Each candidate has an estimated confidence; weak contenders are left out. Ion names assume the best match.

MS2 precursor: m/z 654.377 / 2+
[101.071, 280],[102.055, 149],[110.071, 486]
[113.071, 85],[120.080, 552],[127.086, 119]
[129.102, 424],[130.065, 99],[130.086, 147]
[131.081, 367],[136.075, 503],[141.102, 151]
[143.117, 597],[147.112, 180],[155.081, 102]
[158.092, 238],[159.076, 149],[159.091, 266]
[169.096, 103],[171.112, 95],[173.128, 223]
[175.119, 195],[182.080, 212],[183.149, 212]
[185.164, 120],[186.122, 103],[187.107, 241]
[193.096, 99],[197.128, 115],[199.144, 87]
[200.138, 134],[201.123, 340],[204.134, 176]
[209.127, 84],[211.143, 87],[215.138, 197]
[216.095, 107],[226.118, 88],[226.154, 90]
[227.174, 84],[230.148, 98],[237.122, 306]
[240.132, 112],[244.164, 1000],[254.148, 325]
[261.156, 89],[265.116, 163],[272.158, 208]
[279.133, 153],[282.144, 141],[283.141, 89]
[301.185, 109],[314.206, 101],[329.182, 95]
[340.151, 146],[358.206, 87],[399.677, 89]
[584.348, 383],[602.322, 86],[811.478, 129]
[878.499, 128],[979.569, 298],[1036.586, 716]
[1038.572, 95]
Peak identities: {"175.119": "y1", "584.348": "y5", "811.478": "y7", "979.569": "y9", "1036.586": "y10", "159.076": "b1", "272.158": "b2", "329.182": "b3", "158.092": "y1-17", "254.148": "b2-18", "131.081": "a1", "244.164": "a2", "301.185": "a3", "226.118": "int(GPA)", "283.141": "int(PAN)", "101.071": "imm(Q)"}
Call: [Carbamidomethyl]-TLGPANLPLAQR
Confidence: 80%
Neutral mass: 1306.739 Da

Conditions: Sample conditions: material: lung. The protein sample was treated with trypsin for digestion. Fragmentation mode: HCD.